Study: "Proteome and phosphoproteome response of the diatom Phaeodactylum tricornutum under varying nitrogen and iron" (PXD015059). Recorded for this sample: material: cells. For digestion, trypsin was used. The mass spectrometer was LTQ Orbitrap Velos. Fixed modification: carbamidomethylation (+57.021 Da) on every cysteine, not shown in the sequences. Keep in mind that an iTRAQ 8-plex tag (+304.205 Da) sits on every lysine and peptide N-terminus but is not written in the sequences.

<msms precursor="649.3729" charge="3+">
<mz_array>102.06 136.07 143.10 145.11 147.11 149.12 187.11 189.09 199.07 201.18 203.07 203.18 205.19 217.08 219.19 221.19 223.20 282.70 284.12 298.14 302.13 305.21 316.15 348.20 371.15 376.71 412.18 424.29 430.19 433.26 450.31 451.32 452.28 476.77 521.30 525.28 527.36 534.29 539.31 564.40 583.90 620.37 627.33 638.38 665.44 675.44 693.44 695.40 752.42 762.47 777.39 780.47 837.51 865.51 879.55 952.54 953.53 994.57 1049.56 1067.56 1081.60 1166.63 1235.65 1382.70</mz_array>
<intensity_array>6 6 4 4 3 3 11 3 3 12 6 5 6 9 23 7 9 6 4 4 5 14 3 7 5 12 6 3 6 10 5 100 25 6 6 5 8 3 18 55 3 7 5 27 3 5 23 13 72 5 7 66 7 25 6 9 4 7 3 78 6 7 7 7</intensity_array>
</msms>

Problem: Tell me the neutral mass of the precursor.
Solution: It is 1945.097 Da, since (m/z − 1.00728) × 3 gives that value.

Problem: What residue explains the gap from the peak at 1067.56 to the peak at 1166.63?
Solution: The gap comes to 99.07. The residue that fits is valine (V), residue mass 99.07.

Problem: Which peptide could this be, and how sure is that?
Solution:
- FSVGGLSDVSEIK - 99%

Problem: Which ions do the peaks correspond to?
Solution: 451.32 -> y1 | 564.40 -> y2 | 282.70 -> y2 2+ | 693.44 -> y3 | 780.47 -> y4 | 879.55 -> y5 | 994.57 -> y6 | 1081.60 -> y7 | 452.28 -> b1 | 539.31 -> b2 | 638.38 -> b3 | 695.40 -> b4 | 752.42 -> b5 | 865.51 -> b6 | 952.54 -> b7 | 1067.56 -> b8 | 1166.63 -> b9 | 1382.70 -> b11 | 675.44 -> y3-H2O | 762.47 -> y4-H2O | 521.30 -> b2-H2O | 620.37 -> b3-H2O | 1049.56 -> b8-H2O | 1235.65 -> b10-H2O | 424.29 -> a1 | 837.51 -> a6 | 187.11 -> internal-SV | 189.09 -> internal-SE-CO | 199.07 -> internal-SE-H2O | 203.07 -> internal-SD | 217.08 -> internal-SE | 284.12 -> internal-SDV-H2O | 298.14 -> internal-LSD-H2O | 302.13 -> internal-SDV | 316.15 -> internal-LSD | 102.06 -> imm E | 305.21 -> tag ion

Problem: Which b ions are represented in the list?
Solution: b1, b2, b3, b4, b5, b6, b7, b8, b9 and b11.

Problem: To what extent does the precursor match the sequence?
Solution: The m/z should be 649.3733 in theory, so the error is -0.7 ppm.